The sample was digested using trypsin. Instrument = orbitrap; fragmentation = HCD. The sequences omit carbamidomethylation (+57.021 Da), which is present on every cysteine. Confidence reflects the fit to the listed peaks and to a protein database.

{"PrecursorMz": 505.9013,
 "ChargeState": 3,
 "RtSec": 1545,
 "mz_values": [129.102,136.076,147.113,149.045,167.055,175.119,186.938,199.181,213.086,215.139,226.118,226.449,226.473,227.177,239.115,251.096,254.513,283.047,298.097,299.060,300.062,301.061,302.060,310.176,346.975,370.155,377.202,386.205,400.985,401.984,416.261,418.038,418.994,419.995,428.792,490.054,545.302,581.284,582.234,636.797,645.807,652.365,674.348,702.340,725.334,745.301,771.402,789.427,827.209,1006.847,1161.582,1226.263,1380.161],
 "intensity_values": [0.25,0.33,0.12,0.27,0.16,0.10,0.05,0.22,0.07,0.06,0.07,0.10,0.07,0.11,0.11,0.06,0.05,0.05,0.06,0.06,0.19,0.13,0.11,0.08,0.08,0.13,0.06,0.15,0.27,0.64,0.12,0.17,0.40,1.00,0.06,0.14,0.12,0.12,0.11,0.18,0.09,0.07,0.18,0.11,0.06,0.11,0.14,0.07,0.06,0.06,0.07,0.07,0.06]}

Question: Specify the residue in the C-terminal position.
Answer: Arginine, written R.

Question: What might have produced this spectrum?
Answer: THMPDYPEEGALR [firm, 99%]

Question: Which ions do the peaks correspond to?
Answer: 136.076 is immonium Y, 175.119 is y1, 239.115 is b2, 370.155 is b3, 377.202 is y7-H2O(2+), 386.205 is y7(2+), 416.261 is y4, 545.302 is y5, 582.234 is b5, 674.348 is y6, 745.301 is b6, 771.402 is y7

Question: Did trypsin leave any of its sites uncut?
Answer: No site was missed.

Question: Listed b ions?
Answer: b2, b3, b5 and b6.

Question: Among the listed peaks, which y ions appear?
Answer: y1, y4, y5, y6 and y7.

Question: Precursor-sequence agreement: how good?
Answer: Referenced to the computed m/z of 505.9014, the error is -0.2 ppm.